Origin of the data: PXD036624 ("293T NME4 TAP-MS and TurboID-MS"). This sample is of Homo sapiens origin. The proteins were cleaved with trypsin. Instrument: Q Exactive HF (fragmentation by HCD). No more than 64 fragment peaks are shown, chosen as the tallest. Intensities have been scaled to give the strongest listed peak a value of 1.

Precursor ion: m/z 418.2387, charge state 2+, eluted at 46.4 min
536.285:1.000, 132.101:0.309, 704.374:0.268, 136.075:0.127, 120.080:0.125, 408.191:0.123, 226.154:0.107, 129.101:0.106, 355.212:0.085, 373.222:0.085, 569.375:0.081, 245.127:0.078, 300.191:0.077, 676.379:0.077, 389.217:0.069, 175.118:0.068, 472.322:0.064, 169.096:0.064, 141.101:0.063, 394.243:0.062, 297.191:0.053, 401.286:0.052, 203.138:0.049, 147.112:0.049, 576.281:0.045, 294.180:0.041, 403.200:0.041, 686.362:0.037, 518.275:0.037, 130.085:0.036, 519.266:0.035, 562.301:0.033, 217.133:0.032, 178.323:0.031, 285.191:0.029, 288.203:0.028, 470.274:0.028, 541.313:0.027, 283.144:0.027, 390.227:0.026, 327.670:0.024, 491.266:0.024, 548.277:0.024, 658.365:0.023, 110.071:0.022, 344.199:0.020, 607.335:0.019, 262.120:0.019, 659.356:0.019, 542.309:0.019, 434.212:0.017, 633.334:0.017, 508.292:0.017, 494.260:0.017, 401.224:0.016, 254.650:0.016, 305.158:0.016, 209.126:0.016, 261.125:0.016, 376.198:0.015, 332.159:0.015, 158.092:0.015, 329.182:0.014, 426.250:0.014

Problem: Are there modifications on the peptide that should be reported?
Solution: No.

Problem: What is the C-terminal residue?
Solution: The residue is leucine or isoleucine (L/I).

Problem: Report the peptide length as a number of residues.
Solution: 7 amino acid residues.

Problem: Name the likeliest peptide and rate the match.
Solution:
1. KPFYPAL (95%)

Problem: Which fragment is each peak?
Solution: y1 +L 132.10, y2 +A 203.14, y3 +P 300.19, b2 +KP 226.15, b3 +F 373.22, b4 +Y 536.29, b5 +P 633.33, b6 +A 704.37, b2-17 209.13, b3-18 355.21, b4-18 518.28, b6-18 686.36, a4 508.29, a6 676.38, int(PA-28) 141.10, int(PA) 169.10, int(PF-28) 217.13, int(PF) 245.13, int(YPA) 332.16, int(PFY) 408.19, int(PFYPA) 576.28, imm F 120.08, imm Y 136.08

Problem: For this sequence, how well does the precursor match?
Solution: The calculated value is m/z 418.2393, and the resulting error is -1.3 ppm.